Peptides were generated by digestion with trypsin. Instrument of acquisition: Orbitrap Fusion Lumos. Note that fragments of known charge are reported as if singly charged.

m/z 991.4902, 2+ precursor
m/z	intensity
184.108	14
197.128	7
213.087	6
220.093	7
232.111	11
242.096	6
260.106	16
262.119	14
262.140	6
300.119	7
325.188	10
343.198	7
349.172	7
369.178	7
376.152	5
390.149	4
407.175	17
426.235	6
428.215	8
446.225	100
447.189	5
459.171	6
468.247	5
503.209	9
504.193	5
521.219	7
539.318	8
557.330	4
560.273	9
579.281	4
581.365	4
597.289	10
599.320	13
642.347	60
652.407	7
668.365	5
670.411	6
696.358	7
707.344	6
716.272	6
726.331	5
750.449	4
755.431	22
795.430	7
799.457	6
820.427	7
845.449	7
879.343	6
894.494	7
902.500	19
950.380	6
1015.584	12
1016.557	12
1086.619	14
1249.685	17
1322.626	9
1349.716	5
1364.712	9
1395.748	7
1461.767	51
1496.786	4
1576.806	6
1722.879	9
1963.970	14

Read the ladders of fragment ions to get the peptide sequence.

The precursor is at m/z 991.4902, its charge is 2+, and its neutral mass is 1980.966 Da.

From a start of water plus a proton (19.018), the y ions read from the C-terminal end:
y2 262.140: +243.122 = tentatively D + K, or R + S, order unknown
y3 349.172: +87.032 = S
y4 446.225: +97.053 = P
y6 642.347: +196.122 = tentatively P + V, order unknown
y7 755.431: +113.084 = L/I
y8 902.500: +147.069 = F
y9 1015.584: +113.084 = L/I
y10 1086.619: +71.035 = A
y11 1249.685: +163.066 = Y
y12 1364.712: +115.027 = D
y13 1461.767: +97.055 = P
y15 1722.879: +261.112 = tentatively F + N, order unknown
Intact peptide (MH+) less the final y ion: 259.09 = tentatively C + R, or M + Q, order unknown

b fragments, read from the N-terminus, starting with one proton (1.007):
b2 260.106: +259.099 = tentatively C + R, or M + Q, order unknown
b3 407.175: +147.069 = F
b4 521.219: +114.044 = N

Together the steps give <259.099>FNPDYALFL<196.122>PS<243.122>, with each open stretch written as its mass. Leu and Ile weigh the same, so both are written L.

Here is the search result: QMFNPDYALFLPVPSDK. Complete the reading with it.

259.099 Da is QM, whose residues add up to 259.099.
196.122 Da is PV, whose residues add up to 196.121.
243.122 Da is DK, whose residues add up to 243.122.
Total: 1980.966 Da calculated, 1980.966 Da from the precursor.

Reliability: 99%
Annotation: 197.128: internal PV, 213.087: internal PD, 232.111: a2, 242.096: b2-H2O, 260.106: b2, 262.119: internal FN, 262.140: y2, 300.119: internal PSD, 349.172: y3, 376.152: internal PDY, 390.149: b3-NH3, 407.175: b3, 428.215: y4-H2O, 446.225: y4, 447.189: internal PDYA, 503.209: b4-H2O, 504.193: b4-NH3, 521.219: b4, 560.273: internal PDYAL, 642.347: y6, 707.344: internal PDYALF, 716.272: b6-NH3, 755.431: y7, 879.343: b7-NH3, 902.500: y8, 950.380: b8-NH3, 1015.584: y9, 1086.619: y10, 1249.685: y11, 1322.626: b11-H2O, 1364.712: y12, 1461.767: y13, 1722.879: y15